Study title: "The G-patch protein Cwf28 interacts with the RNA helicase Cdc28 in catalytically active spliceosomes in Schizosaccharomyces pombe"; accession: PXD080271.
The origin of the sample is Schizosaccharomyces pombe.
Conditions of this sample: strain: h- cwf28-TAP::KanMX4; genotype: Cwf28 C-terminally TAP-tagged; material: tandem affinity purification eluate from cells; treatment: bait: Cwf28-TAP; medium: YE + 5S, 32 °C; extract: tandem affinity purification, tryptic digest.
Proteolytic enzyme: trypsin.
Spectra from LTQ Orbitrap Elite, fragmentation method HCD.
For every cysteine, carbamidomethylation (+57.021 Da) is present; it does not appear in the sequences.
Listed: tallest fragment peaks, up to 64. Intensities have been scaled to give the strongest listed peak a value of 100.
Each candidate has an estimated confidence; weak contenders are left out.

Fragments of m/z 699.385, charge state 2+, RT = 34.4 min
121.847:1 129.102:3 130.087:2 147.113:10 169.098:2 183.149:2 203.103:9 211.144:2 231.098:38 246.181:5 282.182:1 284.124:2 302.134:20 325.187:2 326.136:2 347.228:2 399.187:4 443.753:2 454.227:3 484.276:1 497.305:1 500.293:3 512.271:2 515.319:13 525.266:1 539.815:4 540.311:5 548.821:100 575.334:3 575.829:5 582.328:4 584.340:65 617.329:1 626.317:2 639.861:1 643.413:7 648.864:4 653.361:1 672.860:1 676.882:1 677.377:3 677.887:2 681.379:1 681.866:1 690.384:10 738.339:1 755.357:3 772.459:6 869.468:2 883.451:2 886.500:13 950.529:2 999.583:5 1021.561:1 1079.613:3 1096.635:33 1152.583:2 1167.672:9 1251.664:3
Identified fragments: 129.102 = y1-18 | 130.087 = y1-17 | 147.113 = y1 | 169.098 = int(AP) | 183.149 = int(PL-28) | 203.103 = a2 | 211.144 = int(PL) | 231.098 = b2 | 246.181 = y2 | 282.182 = int(APL) | 284.124 = b3-18 | 302.134 = b3 | 325.187 = int(PLN) | 347.228 = y3 | 399.187 = b4 | 443.753 = y8^2 | 454.227 = int(PLNE) | 484.276 = a5 | 497.305 = y5-18 | 500.293 = y9^2 | 512.271 = b5 | 515.319 = y5 | 539.815 = y10-18^2 | 540.311 = y10-17^2 | 548.821 = y10^2 | 575.334 = y11-18^2 | 575.829 = y11-17^2 | 582.328 = int(PLNEK) | 584.340 = y11^2 | 617.329 = b12-18^2 | 626.317 = b6 | 639.861 = y12-18^2 | 643.413 = y6 | 648.864 = y12^2 | 690.384 = precursor-18^2 | 755.357 = b7 | 772.459 = y7 | 869.468 = y8-17 | 883.451 = b8 | 886.500 = y8 | 999.583 = y9 | 1079.613 = y10-17 | 1096.635 = y10 | 1152.583 = b11 | 1167.672 = y11 | 1251.664 = b12
Plausible peptides: {"TEAPLNEKPATVK": "99%"}
Elemental formula: C61H104N16O21; Monoisotopic mass: 1396.7562 Da; Matched intensity: 96%; Bond coverage: 11 of 12; Neutral mass: 1396.755 Da; Stretches of unproven order: P9-A10